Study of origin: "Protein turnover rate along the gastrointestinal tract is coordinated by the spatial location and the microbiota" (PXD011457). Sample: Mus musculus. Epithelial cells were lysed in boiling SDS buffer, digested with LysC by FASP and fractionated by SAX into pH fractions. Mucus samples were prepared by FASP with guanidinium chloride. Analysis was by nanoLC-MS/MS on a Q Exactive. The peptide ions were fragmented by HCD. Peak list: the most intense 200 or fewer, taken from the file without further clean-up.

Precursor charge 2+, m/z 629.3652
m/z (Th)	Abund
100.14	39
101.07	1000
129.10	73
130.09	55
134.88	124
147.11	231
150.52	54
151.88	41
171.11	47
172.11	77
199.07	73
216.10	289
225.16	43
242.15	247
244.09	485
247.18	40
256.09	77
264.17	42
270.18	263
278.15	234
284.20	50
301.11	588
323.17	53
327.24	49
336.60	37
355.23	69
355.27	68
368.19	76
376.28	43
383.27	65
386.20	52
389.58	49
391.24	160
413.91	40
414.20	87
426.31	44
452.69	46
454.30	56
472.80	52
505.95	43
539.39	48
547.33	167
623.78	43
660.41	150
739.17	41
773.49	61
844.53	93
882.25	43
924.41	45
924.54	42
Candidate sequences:
1. [Carbamidomethyl]-ADGLAILGVLMK: moderate, 70%
2. AD[Carbamidomethyl]GLAILGVLMK: very weak, 5%
3. something else: very weak, 25%
Assignments for the first candidate: 147.11 -> y1+; 278.15 -> y2+; 391.24 -> y3+; 547.33 -> y5+; 660.41 -> y6+; 773.49 -> y7+; 844.53 -> y8+; 244.09 -> b2+; 301.11 -> b3+; 414.20 -> b4+; 129.10 -> y1-H2O+; 130.09 -> y1-NH3+; 101.07 -> a1+; 216.10 -> a2+; 386.20 -> a4+; 171.11 -> internal GL; 242.15 -> internal GLA; 270.18 -> internal LGV; 284.20 -> internal ILG; 355.23 -> internal GLAI; 383.27 -> internal ILGV